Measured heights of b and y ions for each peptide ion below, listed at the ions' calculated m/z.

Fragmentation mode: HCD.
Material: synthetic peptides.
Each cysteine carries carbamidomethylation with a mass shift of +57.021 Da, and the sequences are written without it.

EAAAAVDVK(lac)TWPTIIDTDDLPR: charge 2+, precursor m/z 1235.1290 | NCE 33
[
[175.1190, 999] y1
[201.0870, 353] b2
[272.1241, 712] b3
[272.1717, 284] y2
[343.1612, 331] b4
[385.2558, 374] y3
[414.1983, 346] b5
[716.3574, 353] y6
[1742.8960, 457] y14
]

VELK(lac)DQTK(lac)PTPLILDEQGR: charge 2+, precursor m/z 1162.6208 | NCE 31
[
[175.1190, 124] y1
[229.1183, 260] b2
[232.1404, 98] y2
[342.2024, 81] b3
[360.1990, 74] y3
[489.2416, 86] y4
[542.3184, 134] b4
[592.3139, 12] b9 2+
[604.2686, 186] y5
[657.3454, 84] b5
[691.3641, 28] b11 2+
[717.3526, 268] y6
[770.4225, 47] y13 2+
[785.4039, 36] b6
[830.4366, 134] y7
[834.4518, 37] y14 2+
[886.4517, 91] b7
[1040.5735, 155] y9
[1048.5653, 5] y17 2+
[1075.5649, 19] b18 2+
[1086.5677, 88] b8
[1141.6212, 25] y10
[1238.6740, 999] y11
[1284.6682, 8] b10
[1438.7900, 138] y12
[1539.8376, 84] y13
[1667.8962, 3] y14
[1782.9232, 57] y15
]

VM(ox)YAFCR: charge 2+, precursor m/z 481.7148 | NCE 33
[
[175.1190, 732] y1
[247.1111, 999] b2
[410.1744, 145] b3
]

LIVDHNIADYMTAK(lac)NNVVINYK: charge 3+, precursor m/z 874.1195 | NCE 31
[
[147.1128, 334] y1
[227.1754, 269] b2
[310.1761, 505] y2
[326.2438, 10] b3
[346.6899, 6] b6 2+
[424.2191, 999] y3
[441.2708, 13] b4
[496.2640, 121] b9 2+
[537.3031, 923] y4
[577.7957, 78] b10 2+
[578.3297, 48] b5
[582.3246, 95] y9 2+
[636.3715, 768] y5
[643.3159, 35] b11 2+
[692.3726, 233] b6
[693.8397, 103] b12 2+
[729.3583, 19] b13 2+
[735.4399, 230] y6
[805.4567, 252] b7
[815.4189, 7] y13 2+
[849.4828, 283] y7
[876.4938, 310] b8
[886.4378, 65] b15 2+
[943.4593, 65] b16 2+
[963.5258, 669] y8
[991.5208, 816] b9
[992.9935, 82] b17 2+
[1042.5277, 13] b18 2+
[1154.5841, 548] b10
[1163.6418, 251] y9
[1234.6790, 124] y10
[1285.6245, 235] b11
[1335.7267, 163] y11
[1386.6722, 80] b12
[1457.7094, 164] b13
[1466.7672, 20] y12
[1657.8254, 37] b14
]

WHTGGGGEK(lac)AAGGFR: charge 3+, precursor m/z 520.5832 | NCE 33
[
[175.1190, 121] y1
[289.6559, 5] y6 2+
[322.1874, 20] y2
[324.1455, 273] b2
[379.2088, 92] y3
[389.7140, 45] y7 2+
[425.1932, 97] b3
[436.2303, 640] y4
[454.2352, 15] y8 2+
[482.2146, 20] b4
[491.7225, 85] b9 2+
[507.2674, 999] y5
[527.2410, 11] b10 2+
[539.2361, 43] b5
[578.3045, 909] y6
[596.2576, 50] b6
[653.2791, 91] b7
[778.4206, 152] y7
[782.3217, 275] b8
[982.4377, 87] b9
[1053.4749, 31] b10
]

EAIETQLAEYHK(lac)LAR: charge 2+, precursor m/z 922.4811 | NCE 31
[
[175.1190, 999] y1
[201.0870, 278] b2
[246.1561, 104] y2
[314.1711, 386] b3
[359.2401, 134] y3
[443.2137, 103] b4
[559.3562, 176] y4
[586.8248, 58] y9 2+
[643.3066, 18] b11 2+
[672.3199, 106] b6
[696.4152, 276] y5
[765.8992, 132] y12 2+
[785.4039, 295] b7
[856.4411, 56] b8
[859.4785, 403] y6
[985.4836, 20] b9
[988.5211, 401] y7
[1059.5582, 388] y8
[1148.5470, 24] b10
[1172.6422, 258] y9
[1285.6060, 11] b11
[1300.7008, 90] y10
[1401.7485, 110] y11
[1530.7911, 112] y12
[1598.8060, 11] b13
[1643.8751, 6] y13
]

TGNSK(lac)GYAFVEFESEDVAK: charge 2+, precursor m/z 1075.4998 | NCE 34
[
[147.1128, 999] y1
[159.0764, 312] b2
[218.1499, 936] y2
[273.1194, 776] b3
[360.1514, 545] b4
[432.2453, 512] y4
[648.3199, 837] y6
[924.4309, 480] y8
[1053.4735, 579] y9
[1152.5419, 618] y10
[1299.6104, 552] y11
[1370.6475, 858] y12
[1590.7322, 779] y14
]